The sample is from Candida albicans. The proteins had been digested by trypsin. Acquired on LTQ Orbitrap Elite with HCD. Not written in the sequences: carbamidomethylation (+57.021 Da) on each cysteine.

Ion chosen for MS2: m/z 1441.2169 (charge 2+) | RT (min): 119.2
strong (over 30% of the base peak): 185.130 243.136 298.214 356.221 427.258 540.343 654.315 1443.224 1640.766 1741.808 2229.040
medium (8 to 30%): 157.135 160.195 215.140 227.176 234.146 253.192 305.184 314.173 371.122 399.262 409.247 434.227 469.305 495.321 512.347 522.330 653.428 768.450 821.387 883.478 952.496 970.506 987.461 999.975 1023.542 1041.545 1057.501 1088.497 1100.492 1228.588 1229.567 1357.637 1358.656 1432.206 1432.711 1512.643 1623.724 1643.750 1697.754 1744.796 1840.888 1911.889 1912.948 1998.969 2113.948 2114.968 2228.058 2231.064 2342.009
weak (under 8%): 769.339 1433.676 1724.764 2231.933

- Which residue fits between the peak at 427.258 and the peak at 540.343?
  Here the gap is 113.085, a match for leucine or isoleucine (L/I) with its residue mass of 113.084.

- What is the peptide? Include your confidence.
  ALLELLDDSAVTPGETRPAYDGYEASK - 0.99

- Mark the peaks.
  - 234.146: y2
- 305.184: y3
- 434.227: y4
- 654.315: y6
- 769.339: y7
- 1100.492: y10
- 1357.637: y12
- 1640.766: y15
- 1741.808: y16
- 1840.888: y17
- 1911.889: y18
- 1998.969: y19
- 999.975: y19++
- 2113.948: y20
- 1057.501: y20++
- 2229.040: y21
- 185.130: b2
- 298.214: b3
- 427.258: b4
- 540.343: b5
- 653.428: b6
- 768.450: b7
- 883.478: b8
- 970.506: b9
- 1041.545: b10
- 1623.724: y15-NH3
- 1724.764: y16-NH3
- 409.247: b4-H2O
- 522.330: b5-H2O
- 952.496: b9-H2O
- 1023.542: b10-H2O
- 157.135: a2
- 399.262: a4
- 512.347: a5
- 1432.206: precursor-H2O++
- 1432.711: precursor-NH3++
- 215.140: LE-CO internal
- 227.176: LL internal
- 243.136: LE internal
- 356.221: LLE internal
- 469.305: LLEL internal
- 2114.968: y20 iso1